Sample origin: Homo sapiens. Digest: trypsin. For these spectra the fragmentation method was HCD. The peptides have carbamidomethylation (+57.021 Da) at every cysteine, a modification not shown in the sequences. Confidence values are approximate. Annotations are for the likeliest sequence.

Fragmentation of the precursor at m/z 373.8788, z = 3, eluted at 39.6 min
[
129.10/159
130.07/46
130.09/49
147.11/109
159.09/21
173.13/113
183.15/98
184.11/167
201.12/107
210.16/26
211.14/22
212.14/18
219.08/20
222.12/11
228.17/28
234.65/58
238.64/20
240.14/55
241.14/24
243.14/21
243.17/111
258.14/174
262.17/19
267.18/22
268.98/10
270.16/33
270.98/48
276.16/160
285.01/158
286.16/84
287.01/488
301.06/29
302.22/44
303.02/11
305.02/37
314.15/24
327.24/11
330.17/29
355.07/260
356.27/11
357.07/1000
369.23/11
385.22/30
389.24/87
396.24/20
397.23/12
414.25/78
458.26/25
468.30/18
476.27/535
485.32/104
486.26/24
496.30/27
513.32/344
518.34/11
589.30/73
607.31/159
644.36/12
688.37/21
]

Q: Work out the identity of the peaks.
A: 147.11 [y(1)] | 276.16 [y(2)] | 389.24 [y(3)] | 476.27 [y(4)] | 238.64 [y(4)^2] | 607.31 [y(5)] | 228.17 [b(2)] | 414.25 [b(3)] | 513.32 [b(4)] | 644.36 [b(5)] | 129.10 [y(1)-H2O] | 130.09 [y(1)-NH3] | 258.14 [y(2)-H2O] | 130.07 [y(2)-NH3^2] | 458.26 [y(4)-H2O] | 589.30 [y(5)-H2O] | 688.37 [y(6)-H2O] | 210.16 [b(2)-H2O] | 211.14 [b(2)-NH3] | 396.24 [b(3)-H2O] | 397.23 [b(3)-NH3] | 496.30 [b(4)-NH3] | 485.32 [a(4)] | 330.17 [int. SLE] | 385.22 [int. VWV] | 159.09 [imm. W]

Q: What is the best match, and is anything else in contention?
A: KVWVMSLEK
Reliability: 0.99

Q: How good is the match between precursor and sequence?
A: -1.1 ppm, based on a calculated m/z of 373.8792.

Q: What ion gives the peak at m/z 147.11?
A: For m/z 147.11, the assignment is y(1): the last residue (K), charge 1+.